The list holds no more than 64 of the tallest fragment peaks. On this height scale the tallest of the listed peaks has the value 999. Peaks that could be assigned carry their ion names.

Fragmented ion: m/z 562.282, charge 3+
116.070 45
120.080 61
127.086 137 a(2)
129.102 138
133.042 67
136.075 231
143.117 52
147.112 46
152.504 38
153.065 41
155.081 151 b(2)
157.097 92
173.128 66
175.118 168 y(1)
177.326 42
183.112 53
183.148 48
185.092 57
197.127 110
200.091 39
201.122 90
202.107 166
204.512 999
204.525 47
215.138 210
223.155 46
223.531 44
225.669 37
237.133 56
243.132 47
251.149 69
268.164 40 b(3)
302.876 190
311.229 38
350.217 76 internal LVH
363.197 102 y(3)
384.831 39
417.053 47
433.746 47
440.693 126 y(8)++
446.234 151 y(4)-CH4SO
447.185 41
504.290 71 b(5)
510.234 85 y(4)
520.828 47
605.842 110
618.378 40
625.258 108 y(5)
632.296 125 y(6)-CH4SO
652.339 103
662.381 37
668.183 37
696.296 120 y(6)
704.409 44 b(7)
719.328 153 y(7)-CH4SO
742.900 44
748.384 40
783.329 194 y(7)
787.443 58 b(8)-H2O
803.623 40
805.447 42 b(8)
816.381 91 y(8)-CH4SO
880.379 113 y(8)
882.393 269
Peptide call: GPLVHLSTPSADM[Oxidation]STR, probability 99%
Modified residues: oxidation on M13
Molecular formula: C70H117N21O25S
Bond coverage: 11 of 15
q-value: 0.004
Organism: Mus musculus
Neutral mass: 1683.824 Da

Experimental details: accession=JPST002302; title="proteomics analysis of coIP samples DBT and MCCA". Organism(s): Mus musculus. Recorded for this sample: genotype: wild type; treatment: anti-MCCA antibody pull-down. Protein cleavage by trypsin. The instrument in this experiment was Q Exactive; ions were fragmented by HCD.